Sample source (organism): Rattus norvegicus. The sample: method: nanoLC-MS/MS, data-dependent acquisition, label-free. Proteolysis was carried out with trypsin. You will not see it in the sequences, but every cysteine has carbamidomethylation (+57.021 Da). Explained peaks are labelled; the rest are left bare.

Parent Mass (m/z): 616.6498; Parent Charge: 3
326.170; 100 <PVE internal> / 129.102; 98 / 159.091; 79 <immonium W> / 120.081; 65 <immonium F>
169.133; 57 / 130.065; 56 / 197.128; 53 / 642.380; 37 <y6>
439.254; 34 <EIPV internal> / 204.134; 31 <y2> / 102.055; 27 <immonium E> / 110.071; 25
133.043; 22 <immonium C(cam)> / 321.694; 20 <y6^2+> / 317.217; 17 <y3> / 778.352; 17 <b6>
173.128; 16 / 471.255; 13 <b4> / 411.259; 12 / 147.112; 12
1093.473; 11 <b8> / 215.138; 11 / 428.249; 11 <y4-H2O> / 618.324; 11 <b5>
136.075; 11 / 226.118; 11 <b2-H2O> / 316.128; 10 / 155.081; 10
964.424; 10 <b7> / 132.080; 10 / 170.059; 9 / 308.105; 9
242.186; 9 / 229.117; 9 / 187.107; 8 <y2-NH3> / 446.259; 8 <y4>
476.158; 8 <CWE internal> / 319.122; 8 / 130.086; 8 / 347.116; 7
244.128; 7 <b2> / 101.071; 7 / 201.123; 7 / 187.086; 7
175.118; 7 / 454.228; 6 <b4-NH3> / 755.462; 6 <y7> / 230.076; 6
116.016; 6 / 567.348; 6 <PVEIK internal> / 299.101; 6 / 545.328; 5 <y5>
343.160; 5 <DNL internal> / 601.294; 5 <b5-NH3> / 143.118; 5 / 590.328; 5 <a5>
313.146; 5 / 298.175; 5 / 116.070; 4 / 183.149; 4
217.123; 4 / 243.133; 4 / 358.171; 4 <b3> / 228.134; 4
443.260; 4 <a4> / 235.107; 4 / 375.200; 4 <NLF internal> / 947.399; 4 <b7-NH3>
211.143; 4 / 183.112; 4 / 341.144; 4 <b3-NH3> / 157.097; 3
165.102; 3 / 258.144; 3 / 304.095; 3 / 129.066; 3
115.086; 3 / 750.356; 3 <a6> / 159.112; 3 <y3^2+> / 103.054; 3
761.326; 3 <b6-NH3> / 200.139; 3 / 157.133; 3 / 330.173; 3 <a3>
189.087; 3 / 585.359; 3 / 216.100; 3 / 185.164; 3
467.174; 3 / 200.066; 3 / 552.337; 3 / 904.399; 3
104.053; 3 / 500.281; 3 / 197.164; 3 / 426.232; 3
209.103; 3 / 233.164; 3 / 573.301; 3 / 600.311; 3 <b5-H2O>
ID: KDNLFCWEIPVEIKG (confidence 99%)
Modified residues: only the fixed ones | Share of listed intensity explained: 51% | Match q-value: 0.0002 | Protein's organism: Rattus norvegicus